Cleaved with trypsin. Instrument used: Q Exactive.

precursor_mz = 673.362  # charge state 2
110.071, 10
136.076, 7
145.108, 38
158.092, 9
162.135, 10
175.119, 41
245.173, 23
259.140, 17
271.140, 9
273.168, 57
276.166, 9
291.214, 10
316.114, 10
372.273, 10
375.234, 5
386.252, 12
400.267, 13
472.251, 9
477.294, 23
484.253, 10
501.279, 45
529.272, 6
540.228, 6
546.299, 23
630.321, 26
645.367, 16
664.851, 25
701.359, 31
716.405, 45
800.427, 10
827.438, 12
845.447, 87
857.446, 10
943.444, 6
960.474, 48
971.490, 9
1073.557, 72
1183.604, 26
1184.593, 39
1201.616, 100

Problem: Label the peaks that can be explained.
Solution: {"845.45": "y8", "1073.56": "y10", "273.17": "b1", "960.47": "y9", "716.41": "y7", "501.28": "b3", "175.12": "y1", "145.11": "whole tag", "701.36": "b5", "630.32": "b4", "664.85": "prec-NH3^2+", "546.30": "y5", "245.17": "a1", "259.14": "y2-NH3", "645.37": "y6", "827.44": "y8-H2O", "386.25": "b2", "316.11": "DEA internal", "484.25": "b3-NH3", "800.43": "b6", "857.45": "b7", "158.09": "y1-NH3", "271.14": "VGN internal", "276.17": "y2", "971.49": "b8", "472.25": "y4-NH3", "529.27": "y5-NH3", "943.44": "y9-NH3", "375.23": "y3"}

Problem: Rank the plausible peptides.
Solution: {"[iTRAQ4plex]-QLDEAVGNVTR": 0.99}

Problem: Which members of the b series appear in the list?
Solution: b1, b2, b3, b4, b5, b6, b7 and b8.

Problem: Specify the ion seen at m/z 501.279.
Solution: m/z 501.279 is b3: the first 3 residues (QLD), charge 1+.

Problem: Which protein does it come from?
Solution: A-kinase anchor protein 3 (Akap3, O88987), residues 843 to 853.

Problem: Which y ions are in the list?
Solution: y1, y2, y3, y5, y6, y7, y8, y9 and y10.